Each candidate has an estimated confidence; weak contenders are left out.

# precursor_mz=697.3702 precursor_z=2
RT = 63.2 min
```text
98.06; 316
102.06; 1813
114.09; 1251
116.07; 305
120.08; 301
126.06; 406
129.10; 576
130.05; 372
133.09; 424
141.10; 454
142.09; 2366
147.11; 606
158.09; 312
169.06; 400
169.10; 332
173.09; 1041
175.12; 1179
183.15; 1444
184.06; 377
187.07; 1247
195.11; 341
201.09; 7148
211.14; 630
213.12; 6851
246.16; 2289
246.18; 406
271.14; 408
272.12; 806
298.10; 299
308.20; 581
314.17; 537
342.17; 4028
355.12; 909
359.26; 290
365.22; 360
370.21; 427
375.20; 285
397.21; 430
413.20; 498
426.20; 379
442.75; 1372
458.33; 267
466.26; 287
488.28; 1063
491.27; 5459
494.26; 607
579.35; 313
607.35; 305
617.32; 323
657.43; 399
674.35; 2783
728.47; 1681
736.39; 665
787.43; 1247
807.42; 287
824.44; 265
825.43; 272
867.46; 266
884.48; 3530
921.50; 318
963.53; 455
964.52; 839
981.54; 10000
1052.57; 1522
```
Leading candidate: [Acetyl]-VAEAPPIGELEAR
Estimated probability: 0.99
Also possible: none in contention
Mods: acetylation on the N-terminus
Calculated monoisotopic mass: 1392.7249 Da
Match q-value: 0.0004
Protein match: Probable cytochrome c oxidase subunit 1 (ctaD, I7F7E6)
Protein's organism: Mycolicibacterium smegmatis
Observed mass: 1392.726 Da
Residues whose order the peaks leave open: none
Marked peaks: 102.06 -> imm(E) | 114.09 -> a1+ | 141.10 -> AP-CO internal | 142.09 -> b1+ | 158.09 -> y1-NH3+ | 169.06 -> GE-H2O internal | 169.10 -> AP internal | 173.09 -> AE-CO internal | 175.12 -> y1+ | 183.15 -> PI-CO internal | 187.07 -> GE internal | 195.11 -> b2-H2O+ | 201.09 -> AE internal | 211.14 -> PI internal | 213.12 -> b2+ | 246.16 -> y2+ | 272.12 -> AEA internal | 308.20 -> PPI internal | 314.17 -> a3+ | 342.17 -> b3+ | 365.22 -> PPIG internal | 375.20 -> y3+ | 397.21 -> PIGE internal | 413.20 -> b4+ | 442.75 -> y8++ | 488.28 -> y4+ | 491.27 -> y9++ | 494.26 -> PPIGE internal | 607.35 -> PPIGEL internal | 617.32 -> y5+ | 674.35 -> y6+ | 787.43 -> y7+ | 867.46 -> y8-NH3+ | 884.48 -> y8+ | 963.53 -> y9-H2O+ | 964.52 -> y9-NH3+ | 981.54 -> y9+ | 1052.57 -> y10+

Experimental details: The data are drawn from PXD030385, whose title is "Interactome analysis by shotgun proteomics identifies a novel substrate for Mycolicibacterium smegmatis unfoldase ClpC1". Sample from Mycolicibacterium smegmatis MC2 155. Conditions of this sample: strain: MC2155; treatment: anti-FLAG co-immunoprecipitation. Protease used: trypsin. The spectra were recorded on Q Exactive.